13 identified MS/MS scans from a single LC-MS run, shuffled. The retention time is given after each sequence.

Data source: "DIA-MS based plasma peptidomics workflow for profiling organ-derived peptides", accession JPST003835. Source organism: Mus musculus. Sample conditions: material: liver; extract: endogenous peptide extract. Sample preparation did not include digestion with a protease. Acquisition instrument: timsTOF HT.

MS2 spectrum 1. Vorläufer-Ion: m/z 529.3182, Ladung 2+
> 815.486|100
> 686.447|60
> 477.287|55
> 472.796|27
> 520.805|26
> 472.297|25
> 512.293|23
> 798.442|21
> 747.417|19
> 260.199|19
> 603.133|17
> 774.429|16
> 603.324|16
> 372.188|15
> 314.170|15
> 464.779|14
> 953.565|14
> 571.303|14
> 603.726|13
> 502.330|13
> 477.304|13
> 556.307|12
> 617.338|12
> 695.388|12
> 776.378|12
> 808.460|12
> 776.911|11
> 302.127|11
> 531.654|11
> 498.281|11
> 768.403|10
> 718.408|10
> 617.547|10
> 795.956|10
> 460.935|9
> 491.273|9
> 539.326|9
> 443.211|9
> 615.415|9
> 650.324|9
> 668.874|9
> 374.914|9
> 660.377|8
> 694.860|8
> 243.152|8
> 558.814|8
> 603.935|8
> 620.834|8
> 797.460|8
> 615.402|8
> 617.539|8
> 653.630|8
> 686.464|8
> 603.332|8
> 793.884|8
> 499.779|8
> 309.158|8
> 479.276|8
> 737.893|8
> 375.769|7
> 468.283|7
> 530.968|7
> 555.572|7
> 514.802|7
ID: NKEALELLK
Probability: 99%
Annotation:
y4-NH3++	243.152
y2	260.199
internal EAL	314.170
b3	372.188
internal EALE	443.211
y8++	472.297
y8++ iso1	472.796
y4	502.330
precursor-NH3++	520.805
b5	556.307
y5	615.402
y6	686.447
b7	798.442
y7	815.486
tR = 19.9 min

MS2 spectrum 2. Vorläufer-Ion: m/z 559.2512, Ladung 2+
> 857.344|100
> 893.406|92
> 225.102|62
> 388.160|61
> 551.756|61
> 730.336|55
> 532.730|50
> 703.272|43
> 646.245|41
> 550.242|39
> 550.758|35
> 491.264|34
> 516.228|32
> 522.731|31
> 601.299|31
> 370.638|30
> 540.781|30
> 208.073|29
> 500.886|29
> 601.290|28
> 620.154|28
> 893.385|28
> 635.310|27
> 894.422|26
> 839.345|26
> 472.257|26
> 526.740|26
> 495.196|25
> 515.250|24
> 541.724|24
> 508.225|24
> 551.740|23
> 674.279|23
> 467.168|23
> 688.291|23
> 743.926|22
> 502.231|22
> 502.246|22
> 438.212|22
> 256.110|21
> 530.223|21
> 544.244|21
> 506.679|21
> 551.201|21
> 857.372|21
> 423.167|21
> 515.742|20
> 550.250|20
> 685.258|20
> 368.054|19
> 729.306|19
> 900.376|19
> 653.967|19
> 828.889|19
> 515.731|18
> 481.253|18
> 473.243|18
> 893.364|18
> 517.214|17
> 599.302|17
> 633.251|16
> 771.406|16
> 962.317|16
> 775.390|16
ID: SHYEEGPGKN
Probability: 99%
Annotation:
b2	225.102
b3	388.160
y5	472.257
y9++	515.731
b4	517.214
precursor-H2O++	550.242
y6	601.290
b5	646.245
b6-H2O	685.258
b6	703.272
y7	730.336
b8-H2O	839.345
b8	857.344
y8	893.406
tR = 4.7 min

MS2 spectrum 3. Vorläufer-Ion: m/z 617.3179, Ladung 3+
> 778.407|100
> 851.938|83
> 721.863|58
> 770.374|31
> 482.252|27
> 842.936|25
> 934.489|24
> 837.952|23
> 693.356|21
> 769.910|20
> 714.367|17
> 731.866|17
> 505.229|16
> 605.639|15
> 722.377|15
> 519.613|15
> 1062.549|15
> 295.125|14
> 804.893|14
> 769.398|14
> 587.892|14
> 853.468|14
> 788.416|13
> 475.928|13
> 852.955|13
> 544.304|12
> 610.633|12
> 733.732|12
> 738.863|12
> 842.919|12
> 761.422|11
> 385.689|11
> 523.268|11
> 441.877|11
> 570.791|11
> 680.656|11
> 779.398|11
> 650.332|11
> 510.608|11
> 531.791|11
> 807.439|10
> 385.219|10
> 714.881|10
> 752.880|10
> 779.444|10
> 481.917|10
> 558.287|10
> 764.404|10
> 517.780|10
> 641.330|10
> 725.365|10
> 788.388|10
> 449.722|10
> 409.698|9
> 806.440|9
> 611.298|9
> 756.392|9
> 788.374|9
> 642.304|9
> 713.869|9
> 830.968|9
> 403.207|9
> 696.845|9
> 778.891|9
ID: QKEATTEQQLRELFE
Probability: 99%
Annotation:
y2	295.125
b7-H2O++	385.689
b8-H2O++	449.722
y8-NH3++	523.268
b5	558.287
b6-H2O	641.330
b6-NH3	642.304
y5	693.356
b12++	721.863
b13-H2O++	769.398
b7-H2O	770.374
b13++	778.407
b7	788.374
y13-H2O++	788.388
y6-H2O	788.416
y6	806.440
b14-H2O++	842.936
b14++	851.938
y7	934.489
y8	1062.549
tR = 30.3 min

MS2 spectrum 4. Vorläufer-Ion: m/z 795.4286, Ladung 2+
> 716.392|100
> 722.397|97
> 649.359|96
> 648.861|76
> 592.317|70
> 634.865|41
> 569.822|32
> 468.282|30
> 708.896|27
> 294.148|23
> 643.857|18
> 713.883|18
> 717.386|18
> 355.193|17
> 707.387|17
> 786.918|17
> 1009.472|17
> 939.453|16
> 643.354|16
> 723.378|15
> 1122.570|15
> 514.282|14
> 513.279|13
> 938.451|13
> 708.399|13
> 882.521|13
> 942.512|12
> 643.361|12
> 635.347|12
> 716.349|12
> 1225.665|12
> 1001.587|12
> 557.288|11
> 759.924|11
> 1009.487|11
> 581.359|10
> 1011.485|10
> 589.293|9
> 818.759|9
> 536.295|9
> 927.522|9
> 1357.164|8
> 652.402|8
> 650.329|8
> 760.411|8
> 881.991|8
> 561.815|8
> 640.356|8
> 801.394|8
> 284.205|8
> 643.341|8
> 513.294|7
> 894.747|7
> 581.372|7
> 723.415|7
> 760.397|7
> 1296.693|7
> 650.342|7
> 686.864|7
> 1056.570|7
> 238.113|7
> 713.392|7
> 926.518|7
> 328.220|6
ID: ASPVLLAHHEQLFQ
Probability: 99%
Annotation:
y2	294.148
b4	355.193
b5	468.282
b6	581.372
b11++	592.317
b12++	648.861
b12++ iso1	649.359
b7	652.402
y12-H2O++	707.387
b13-H2O++	713.392
b13-NH3++	713.883
y12++	716.392
b13++	722.397
precursor-NH3++	786.918
y6	801.394
b9	926.518
y7	938.451
y8	1009.487
y9	1122.570
b12	1296.693
tR = 28.8 min

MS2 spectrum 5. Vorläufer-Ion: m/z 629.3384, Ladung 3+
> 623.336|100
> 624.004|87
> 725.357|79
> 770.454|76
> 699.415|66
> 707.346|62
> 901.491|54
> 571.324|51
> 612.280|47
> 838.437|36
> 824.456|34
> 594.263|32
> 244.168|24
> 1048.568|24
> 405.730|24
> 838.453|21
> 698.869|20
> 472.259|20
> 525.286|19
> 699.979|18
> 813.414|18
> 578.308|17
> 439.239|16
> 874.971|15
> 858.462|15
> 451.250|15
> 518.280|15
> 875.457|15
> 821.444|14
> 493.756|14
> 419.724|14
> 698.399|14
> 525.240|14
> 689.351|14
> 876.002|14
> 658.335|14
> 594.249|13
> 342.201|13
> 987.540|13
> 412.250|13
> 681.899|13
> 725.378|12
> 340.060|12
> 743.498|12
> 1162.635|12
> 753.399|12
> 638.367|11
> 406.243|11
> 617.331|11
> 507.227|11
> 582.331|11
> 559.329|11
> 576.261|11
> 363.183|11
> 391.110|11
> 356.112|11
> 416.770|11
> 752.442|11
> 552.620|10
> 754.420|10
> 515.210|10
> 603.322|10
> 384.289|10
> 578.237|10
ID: HTSAQSILFMAKVNNPK
Probability: 99%
Annotation:
y2	244.168
b7++	363.183
b8++	419.724
y8++	451.250
y4	472.259
b5-H2O	507.227
b5	525.240
y5	571.324
b6-H2O	594.263
b6	612.280
precursor-H2O+++	623.336
b12++	658.335
b13-H2O++	698.869
y6	699.415
b7-H2O	707.346
b7	725.357
y7	770.454
b15-NH3++	813.414
y15++	824.456
b8	838.437
y16++	874.971
y8	901.491
y9	1048.568
tR = 25.8 min

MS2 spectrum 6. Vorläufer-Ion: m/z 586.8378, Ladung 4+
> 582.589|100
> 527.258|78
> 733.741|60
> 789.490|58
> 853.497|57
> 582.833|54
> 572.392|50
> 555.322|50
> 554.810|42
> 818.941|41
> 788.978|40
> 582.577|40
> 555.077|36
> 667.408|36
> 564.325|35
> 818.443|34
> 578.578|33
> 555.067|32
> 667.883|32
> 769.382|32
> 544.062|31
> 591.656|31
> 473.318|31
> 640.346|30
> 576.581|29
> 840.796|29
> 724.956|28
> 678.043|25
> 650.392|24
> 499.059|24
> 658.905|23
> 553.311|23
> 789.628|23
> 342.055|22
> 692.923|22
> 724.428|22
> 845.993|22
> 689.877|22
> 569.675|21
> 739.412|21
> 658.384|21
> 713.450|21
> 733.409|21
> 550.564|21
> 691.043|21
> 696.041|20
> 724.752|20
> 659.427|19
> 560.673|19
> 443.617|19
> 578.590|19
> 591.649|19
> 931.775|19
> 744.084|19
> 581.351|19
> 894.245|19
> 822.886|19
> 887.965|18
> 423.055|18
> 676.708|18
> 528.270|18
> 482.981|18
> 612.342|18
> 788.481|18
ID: [+42.0106]-ADRAALEELVRLQGAHVRGLK
Probability: 99%
Annotation:
y4	473.318
y13+++	482.981
b5	527.258
y5	572.392
precursor-NH3++++	582.577
precursor-NH3++++ iso1	582.833
b16+++	591.649
a6	612.342
b6	640.346
y12-NH3++	658.905
y12++	667.408
b18+++	676.708
b20+++	733.409
b7	769.382
y14++	788.481
b15++	818.443
b15++ iso1	818.941
tR = 35.7 min

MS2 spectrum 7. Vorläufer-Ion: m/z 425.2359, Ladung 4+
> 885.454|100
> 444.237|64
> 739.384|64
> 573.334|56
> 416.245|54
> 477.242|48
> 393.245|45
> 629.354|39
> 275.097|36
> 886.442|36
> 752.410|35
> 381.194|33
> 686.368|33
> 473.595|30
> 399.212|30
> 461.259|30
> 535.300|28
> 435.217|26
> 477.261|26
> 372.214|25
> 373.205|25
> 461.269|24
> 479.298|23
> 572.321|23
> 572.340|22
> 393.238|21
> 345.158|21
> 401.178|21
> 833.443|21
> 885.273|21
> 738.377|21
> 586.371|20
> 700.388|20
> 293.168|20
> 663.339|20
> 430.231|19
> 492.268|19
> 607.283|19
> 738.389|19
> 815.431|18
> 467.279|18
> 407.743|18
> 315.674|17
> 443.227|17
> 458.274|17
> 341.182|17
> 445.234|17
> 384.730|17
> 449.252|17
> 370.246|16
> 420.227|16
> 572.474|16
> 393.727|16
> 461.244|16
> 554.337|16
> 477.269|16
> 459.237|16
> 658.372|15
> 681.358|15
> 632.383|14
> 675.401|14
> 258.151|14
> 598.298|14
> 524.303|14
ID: RTWKGAIFGGFKSKD
Probability: 99%
Annotation:
b2	258.151
y6++	341.182
internal KGAI	370.246
a3	416.245
internal GFKS	420.227
y8++	443.227
b3	444.237
y4	477.269
b4	572.321
b5	629.354
y6-H2O	663.339
y6	681.358
b6	700.388
y7	738.377
y8	885.454
tR = 19.0 min

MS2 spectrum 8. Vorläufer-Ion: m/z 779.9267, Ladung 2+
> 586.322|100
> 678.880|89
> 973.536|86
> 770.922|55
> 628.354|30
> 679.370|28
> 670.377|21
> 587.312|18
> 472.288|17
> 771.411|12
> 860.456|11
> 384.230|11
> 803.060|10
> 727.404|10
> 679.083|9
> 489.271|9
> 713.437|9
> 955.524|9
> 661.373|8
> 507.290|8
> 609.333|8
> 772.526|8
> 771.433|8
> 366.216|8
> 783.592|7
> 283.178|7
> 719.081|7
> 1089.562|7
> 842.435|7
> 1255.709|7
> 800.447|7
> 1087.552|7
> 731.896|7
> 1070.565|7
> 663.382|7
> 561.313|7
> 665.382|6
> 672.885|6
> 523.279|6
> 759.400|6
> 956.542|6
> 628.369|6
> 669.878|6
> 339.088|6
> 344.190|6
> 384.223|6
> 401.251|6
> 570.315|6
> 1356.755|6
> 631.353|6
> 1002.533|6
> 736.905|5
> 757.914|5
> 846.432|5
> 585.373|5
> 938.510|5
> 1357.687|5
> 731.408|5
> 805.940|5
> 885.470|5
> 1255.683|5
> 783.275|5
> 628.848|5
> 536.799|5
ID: GASKKSEATIPGKTPS
Probability: 99%
Annotation:
internal PGK	283.178
b4	344.190
internal PGKT	384.223
b5	472.288
y5	489.271
y6	586.322
b13++	628.354
y13-H2O++	663.382
b14-H2O++	669.878
b14-NH3++	670.377
b14++	678.880
b15++	727.404
a8	731.408
b8	759.400
precursor-H2O++	770.922
precursor-NH3++	771.411
y8	800.447
b9-H2O	842.435
b9	860.456
b10-H2O	955.524
b10	973.536
b11	1070.565
y11	1087.552
b13	1255.709
b14	1356.755
tR = 6.5 min

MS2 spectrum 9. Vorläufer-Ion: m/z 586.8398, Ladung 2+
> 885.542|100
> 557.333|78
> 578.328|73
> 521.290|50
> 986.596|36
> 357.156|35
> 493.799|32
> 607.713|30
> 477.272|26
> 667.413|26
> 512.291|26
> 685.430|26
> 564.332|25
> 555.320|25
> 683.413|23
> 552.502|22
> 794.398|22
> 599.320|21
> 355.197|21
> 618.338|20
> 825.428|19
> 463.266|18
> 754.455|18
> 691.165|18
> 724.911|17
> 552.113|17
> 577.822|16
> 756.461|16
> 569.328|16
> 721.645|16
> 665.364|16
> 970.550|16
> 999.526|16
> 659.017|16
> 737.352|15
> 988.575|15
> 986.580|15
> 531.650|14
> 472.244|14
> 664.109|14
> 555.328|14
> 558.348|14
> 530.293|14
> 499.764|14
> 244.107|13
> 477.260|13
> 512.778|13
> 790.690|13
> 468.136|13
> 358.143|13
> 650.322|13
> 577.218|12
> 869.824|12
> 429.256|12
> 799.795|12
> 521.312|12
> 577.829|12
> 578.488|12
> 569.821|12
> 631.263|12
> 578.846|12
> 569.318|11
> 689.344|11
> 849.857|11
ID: WTSLKPEKAL
Probability: 99%
Annotation:
b3-H2O	357.156
b8-NH3++	477.260
y9++	493.799
b9-H2O++	512.291
b9-NH3++	512.778
b9++	521.290
y5	557.333
precursor-H2O++	577.829
precursor-NH3++	578.328
b5-NH3	599.320
y6-H2O	667.413
y6	685.430
b7-NH3	825.428
y8	885.542
b8	970.550
y9	986.596
tR = 19.8 min

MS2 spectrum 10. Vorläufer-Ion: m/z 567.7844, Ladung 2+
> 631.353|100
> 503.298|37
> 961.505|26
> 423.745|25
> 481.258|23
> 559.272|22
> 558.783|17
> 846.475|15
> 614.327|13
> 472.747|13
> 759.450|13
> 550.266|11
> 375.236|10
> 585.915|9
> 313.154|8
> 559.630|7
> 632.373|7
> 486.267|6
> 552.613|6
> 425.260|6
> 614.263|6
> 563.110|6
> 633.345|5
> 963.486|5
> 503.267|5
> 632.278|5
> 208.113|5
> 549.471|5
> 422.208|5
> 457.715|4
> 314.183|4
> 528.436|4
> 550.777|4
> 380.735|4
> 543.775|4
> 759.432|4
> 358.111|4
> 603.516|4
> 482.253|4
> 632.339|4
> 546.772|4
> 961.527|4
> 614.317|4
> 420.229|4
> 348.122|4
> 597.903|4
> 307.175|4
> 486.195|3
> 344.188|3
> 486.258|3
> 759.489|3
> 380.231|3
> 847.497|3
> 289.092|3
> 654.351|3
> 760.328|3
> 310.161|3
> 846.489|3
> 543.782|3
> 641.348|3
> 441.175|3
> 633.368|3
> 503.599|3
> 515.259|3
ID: [+42.0106]-MDSKQQTVR
Probability: 99%
Annotation:
y5-H2O++	307.175
a3	348.122
b3-H2O	358.111
y3	375.236
y6++	380.231
y7++	423.745
y8-NH3++	472.747
y8++	481.258
b4-H2O	486.195
y4-NH3	486.267
y4	503.298
precursor-H2O++	558.783
precursor-NH3++	559.272
b5-H2O	614.263
y5-NH3	614.327
y5	631.353
b5	632.278
y6	759.450
b6	760.328
y7	846.475
y8	961.505
tR = 7.4 min

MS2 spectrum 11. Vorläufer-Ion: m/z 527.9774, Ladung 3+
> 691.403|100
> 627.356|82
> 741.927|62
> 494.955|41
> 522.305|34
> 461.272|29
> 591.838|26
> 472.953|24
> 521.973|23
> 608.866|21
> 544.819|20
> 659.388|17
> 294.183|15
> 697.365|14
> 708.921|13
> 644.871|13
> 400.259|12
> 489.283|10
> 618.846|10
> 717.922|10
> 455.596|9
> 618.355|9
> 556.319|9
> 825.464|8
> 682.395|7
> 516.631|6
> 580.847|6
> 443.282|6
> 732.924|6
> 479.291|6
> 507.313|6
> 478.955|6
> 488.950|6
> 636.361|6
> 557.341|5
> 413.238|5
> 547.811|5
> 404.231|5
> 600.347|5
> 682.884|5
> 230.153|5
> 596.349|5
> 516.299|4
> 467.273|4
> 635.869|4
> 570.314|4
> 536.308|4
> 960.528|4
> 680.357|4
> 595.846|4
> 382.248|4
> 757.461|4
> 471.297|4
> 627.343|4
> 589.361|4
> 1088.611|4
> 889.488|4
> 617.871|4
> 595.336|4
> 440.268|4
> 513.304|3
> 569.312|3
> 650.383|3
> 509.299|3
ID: VTKAAGTKKQFQKF
Probability: 99%
Annotation:
internal TK	230.153
y2	294.183
b4-H2O	382.248
b4	400.259
y3-H2O	404.231
y6++	413.238
b9++	443.282
y12+++	461.272
b5	471.297
y13+++	494.955
b10++	507.313
precursor-H2O+++	521.973
precursor-NH3+++	522.305
y9-NH3++	547.811
y9++	556.319
y4	569.312
b11++	580.847
y10++	591.838
y11-H2O++	618.355
y11-NH3++	618.846
y11++	627.356
b12-H2O++	635.869
b12-NH3++	636.361
b12++	644.871
y12-H2O++	682.395
y12-NH3++	682.884
y12++	691.403
y5	697.365
b13++	708.921
y13-H2O++	732.924
y13++	741.927
b8	757.461
y6	825.464
tR = 6.5 min

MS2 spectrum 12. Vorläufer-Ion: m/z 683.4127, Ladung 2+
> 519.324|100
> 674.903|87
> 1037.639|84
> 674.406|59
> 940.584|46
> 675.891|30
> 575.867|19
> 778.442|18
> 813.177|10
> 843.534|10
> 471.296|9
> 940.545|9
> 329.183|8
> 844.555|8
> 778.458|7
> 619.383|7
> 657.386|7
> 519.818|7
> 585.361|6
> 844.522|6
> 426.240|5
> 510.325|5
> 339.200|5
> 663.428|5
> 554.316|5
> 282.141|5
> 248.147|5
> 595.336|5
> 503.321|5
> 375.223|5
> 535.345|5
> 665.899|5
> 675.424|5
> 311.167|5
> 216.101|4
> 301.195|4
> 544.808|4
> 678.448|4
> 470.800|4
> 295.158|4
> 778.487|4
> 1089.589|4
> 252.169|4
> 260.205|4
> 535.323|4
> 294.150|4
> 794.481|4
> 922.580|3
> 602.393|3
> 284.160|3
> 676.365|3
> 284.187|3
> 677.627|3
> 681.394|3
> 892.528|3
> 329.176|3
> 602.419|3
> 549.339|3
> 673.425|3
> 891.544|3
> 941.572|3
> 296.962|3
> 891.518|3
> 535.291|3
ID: QSLPPGLAVKDLK
Probability: 99%
Annotation:
b2	216.101
b3-H2O	311.167
b3	329.183
y3	375.223
b4	426.240
y9++	470.800
y4	503.321
y10-H2O++	510.325
y10++	519.324
internal PPGLAV	535.323
b11-H2O++	544.808
y11++	575.867
y5-NH3	585.361
y5	602.393
y12++	619.383
y6	673.425
precursor-H2O++	674.406
precursor-NH3++	674.903
b7-NH3	676.365
y8	843.534
y9-H2O	922.580
y9	940.584
y10	1037.639
b11-NH3	1089.589
tR = 24.7 min

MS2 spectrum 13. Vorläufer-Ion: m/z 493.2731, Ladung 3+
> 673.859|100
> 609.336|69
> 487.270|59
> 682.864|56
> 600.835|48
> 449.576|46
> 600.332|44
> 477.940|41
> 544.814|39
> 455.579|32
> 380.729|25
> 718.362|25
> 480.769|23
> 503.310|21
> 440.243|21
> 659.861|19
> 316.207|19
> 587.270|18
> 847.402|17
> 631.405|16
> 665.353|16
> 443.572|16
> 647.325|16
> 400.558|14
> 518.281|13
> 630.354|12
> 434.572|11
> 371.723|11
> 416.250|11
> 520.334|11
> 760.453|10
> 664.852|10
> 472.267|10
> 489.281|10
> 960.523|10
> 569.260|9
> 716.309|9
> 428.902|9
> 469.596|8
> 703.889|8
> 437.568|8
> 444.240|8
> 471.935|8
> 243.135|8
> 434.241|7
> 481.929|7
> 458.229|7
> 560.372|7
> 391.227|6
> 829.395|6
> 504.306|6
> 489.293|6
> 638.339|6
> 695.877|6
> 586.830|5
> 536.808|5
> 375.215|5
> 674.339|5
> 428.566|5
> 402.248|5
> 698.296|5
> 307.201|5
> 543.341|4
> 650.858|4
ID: AFRKKEAEKEEL
Probability: 99%
Annotation:
y2-H2O	243.135
b5-H2O++	307.201
b5++	316.207
b6-H2O++	371.723
b3	375.215
b6++	380.729
b7++	416.250
internal KEAE	458.229
y11+++	469.596
b8++	480.769
precursor-H2O+++	487.270
b4	503.310
y4	518.281
b9++	544.814
internal FRKK	560.372
b10-H2O++	600.332
b10-H2O++ iso1	600.835
b10++	609.336
y10++	630.354
b5	631.405
y5	647.325
b11-H2O++	664.852
b11-NH3++	665.353
b11++	673.859
y11++	703.889
y6	718.362
b6	760.453
y7-H2O	829.395
y7	847.402
b8	960.523
tR = 5.9 min